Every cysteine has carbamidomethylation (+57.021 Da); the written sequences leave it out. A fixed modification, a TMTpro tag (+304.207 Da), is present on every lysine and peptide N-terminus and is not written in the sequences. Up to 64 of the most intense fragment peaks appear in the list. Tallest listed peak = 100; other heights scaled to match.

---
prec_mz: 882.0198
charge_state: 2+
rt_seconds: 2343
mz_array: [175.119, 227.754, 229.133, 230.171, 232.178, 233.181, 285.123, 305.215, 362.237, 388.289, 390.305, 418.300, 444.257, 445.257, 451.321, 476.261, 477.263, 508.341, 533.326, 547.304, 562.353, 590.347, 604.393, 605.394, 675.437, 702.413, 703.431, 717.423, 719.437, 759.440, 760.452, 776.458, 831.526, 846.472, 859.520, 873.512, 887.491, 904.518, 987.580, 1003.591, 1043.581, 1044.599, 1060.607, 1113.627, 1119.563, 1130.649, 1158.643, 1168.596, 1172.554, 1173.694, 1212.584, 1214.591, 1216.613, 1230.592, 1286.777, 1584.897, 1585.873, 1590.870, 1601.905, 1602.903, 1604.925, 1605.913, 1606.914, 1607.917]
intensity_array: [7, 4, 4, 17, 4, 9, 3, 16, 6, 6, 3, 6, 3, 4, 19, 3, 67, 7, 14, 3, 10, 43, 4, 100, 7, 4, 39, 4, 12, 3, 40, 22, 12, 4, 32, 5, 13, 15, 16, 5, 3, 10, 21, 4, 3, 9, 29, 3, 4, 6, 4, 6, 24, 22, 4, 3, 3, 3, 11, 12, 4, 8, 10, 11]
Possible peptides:
#1 GDIIGVQGNPGK (0.99)
Modifications: only the fixed ones
Formula: C65[13C]14H133N17[15N]4O23
Theoretical neutral mass: 1762.0234 Da
Error: +0.9 ppm
Share of listed intensity explained: 71%
Backbone bonds with an ion: 11 of 11
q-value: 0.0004
Species: Homo sapiens
Neutral mass: 1762.025 Da
Ions assigned:
y1 451.321
y2 508.341
y3 605.394
y4 719.437
y5 776.458
y6 904.518
y7 1003.591
y8 1060.607
y9 1173.694
y10 1286.777
b1 362.237
b2 477.263
b3 590.347
b4 703.431
b5 760.452
b6 859.520
b7 987.580
b8 1044.599
b9 1158.643
y4-NH3 702.413
y6-NH3 887.491
y8-NH3 1043.581
a3 562.353
a4 675.437
a6 831.526
a9 1130.649
precursor-NH3 2+ 873.512
whole tag 305.215

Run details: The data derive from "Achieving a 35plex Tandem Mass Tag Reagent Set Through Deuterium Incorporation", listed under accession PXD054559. Source species: Homo sapiens. The sample: material: cells. enzyme=trypsin. For these spectra the fragmentation method was HCD.